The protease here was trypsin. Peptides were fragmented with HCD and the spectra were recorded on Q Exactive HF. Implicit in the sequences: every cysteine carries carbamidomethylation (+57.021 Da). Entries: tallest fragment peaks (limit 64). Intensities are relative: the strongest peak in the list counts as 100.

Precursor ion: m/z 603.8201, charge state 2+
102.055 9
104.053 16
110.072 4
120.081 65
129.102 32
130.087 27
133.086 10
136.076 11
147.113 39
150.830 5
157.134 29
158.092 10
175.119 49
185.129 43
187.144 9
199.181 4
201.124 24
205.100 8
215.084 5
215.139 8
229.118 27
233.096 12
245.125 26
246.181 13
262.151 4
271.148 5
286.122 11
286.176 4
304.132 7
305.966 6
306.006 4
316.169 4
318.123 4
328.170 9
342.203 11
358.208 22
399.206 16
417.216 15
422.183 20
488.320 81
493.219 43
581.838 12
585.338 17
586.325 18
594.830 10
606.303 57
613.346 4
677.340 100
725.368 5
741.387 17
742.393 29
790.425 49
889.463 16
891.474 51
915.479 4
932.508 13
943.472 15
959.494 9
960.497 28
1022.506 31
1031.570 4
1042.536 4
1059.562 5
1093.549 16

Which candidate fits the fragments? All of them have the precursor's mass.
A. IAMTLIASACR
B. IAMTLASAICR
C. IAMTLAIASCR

Candidate C.

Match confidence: confident
Peak labels:
mz,ion
175.119,y1
422.183,y3
493.219,y4
606.303,y5
677.340,y6
790.425,y7
891.474,y8
1022.506,y9
1093.549,y10
185.129,b2
316.169,b3
417.216,b4
158.092,y1-NH3
318.123,y2-NH3
399.206,b4-H2O
157.134,a2
187.144,int. TL-CO
205.100,int. MT-CO
215.084,int. MT-H2O
215.139,int. TL
233.096,int. MT
286.122,int. AMT-H2O
286.176,int. TLA
304.132,int. AMT
104.053,Imm-M